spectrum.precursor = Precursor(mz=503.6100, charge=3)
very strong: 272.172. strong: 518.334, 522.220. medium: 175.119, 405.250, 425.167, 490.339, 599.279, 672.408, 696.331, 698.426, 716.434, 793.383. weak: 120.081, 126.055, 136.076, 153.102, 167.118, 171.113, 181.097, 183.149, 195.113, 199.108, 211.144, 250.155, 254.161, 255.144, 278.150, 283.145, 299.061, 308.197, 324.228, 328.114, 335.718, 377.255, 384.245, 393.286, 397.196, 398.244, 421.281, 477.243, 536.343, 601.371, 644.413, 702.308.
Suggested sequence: PPPLIPTPPPDDPR (prob. 0.99)
Modified residues: none; Error: +3.1 ppm; Matched intensity: 88%; From protein: Sorting nexin-15 (SNX15, Q9NRS6); Location: 142-155; Taxon: Homo sapiens; Precursor neutral mass: 1507.808 Da
What each peak is:
y2: 272.17
b5: 518.33
PPPDD internal: 522.22
PPDD internal: 425.17
y6: 696.33
b7-H2O: 698.43
b7: 716.43
y5: 599.28
b4: 405.25
y1: 175.12
a5: 490.34
y7: 793.38
PPLI internal: 421.28
b2: 195.11
PL internal: 211.14
PDD internal: 328.11
PT-H2O internal: 181.10
y2-H2O: 254.16
y2-NH3: 255.14
y7^2+: 397.20
PPL internal: 308.20
PT-CO internal: 171.11
PLI internal: 324.23
PT internal: 199.11
a4: 377.26
a2: 167.12
PL-CO internal: 183.15

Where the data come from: The origin of the sample is Homo sapiens. Fragmentation = HCD.